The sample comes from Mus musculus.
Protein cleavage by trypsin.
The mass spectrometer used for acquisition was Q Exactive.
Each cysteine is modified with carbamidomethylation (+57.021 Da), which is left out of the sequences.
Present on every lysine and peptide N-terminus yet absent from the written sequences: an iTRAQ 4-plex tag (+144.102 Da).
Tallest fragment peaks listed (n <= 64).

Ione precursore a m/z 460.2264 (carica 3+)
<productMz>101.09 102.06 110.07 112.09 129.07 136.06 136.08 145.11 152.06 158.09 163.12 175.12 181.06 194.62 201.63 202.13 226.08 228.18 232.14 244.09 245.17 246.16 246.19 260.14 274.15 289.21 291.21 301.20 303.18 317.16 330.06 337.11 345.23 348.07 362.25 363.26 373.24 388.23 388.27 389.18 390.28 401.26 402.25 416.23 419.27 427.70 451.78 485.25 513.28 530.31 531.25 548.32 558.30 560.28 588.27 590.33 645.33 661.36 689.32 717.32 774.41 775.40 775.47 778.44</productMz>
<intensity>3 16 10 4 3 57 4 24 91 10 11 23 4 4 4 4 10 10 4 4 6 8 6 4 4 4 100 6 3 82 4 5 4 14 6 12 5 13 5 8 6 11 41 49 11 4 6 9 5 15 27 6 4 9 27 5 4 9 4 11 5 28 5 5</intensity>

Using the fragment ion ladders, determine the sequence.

Converting the precursor at m/z 460.2264 (3+) to neutral mass gives 1377.657 Da.

y ladder, starting at 19.018 for water plus a proton, read from the C-terminus:
y1 291.21: +272.19 = K(+144.10)
y2 419.27: +128.06 = Q
y3 548.32: +129.05 = E
From the end of the y ladder to the whole peptide (MH+): 830.34 = a stretch of undetermined residues

The b series is read from the N-terminus and starts from a proton (1.007):
b1 202.13: +201.12 = G with the terminal +144.10
b2 317.16: +115.03 = D
b3 416.23: +99.07 = V
b4 531.25: +115.02 = maybe D
b5 588.27: +57.02 = G
b6 717.32: +129.05 = E

The complement of y 548.32 lies 114.03 from b 717.32: N

Together the steps give GDV(115.02 Da)GENEQK, with each open stretch written as its mass.

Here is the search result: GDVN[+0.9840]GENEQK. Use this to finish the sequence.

N[+0.9840] weighs 115.027, for the gap of 115.02.
Its calculated mass is 1377.662 Da, and the precursor gives 1377.657.

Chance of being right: 99%
Marked peaks: y(1) (291.21), b(2) (317.16), b(3) (416.23), y(2)-NH3 (402.25), b(5) (588.27), b(4) (531.25), intact tag (145.11), imm E (102.06), y(3)-H2O (530.31), a(3) (388.23), y(2) (419.27), y(2)-H2O (401.26), b(6) (717.32), EN-H2O internal (226.08), a(5) (560.28), y(3) (548.32), a(6) (689.32), b(1) (202.13), y(4)-NH3 (645.33), EN internal (244.09), y(2)-NH3²⁺ (201.63)